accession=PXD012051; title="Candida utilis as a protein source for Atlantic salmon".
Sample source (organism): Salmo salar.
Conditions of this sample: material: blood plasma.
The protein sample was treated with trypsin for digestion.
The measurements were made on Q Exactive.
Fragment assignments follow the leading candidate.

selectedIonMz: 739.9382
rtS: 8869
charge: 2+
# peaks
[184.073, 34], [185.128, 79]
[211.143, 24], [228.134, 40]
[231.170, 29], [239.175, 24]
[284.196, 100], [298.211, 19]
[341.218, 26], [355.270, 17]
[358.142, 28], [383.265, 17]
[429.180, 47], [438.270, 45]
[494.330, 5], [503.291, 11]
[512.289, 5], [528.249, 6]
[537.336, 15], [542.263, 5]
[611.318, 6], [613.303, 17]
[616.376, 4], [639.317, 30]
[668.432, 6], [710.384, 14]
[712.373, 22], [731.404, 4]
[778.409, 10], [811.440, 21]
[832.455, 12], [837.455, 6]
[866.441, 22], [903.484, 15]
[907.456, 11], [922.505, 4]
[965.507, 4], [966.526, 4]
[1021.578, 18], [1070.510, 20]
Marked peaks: 284.196 [b3]; 185.128 [b2]; 429.180 [PEMA internal]; 438.270 [PLVQ internal]; 639.317 [PEMAPL internal]; 231.170 [y2]; 358.142 [PEM internal]; 341.218 [y3-H2O]; 811.440 [b8]; 1021.578 [b10]; 383.265 [b4]; 355.270 [a4]; 537.336 [PLVQV internal]; 668.432 [y6]
Plausible peptides:
1. LAVVPEMAPLVQVL: highly likely
Modifications: none; Precursor error: +2.7 ppm; Explained intensity: 58%; Cleavage: one end was not made by the enzyme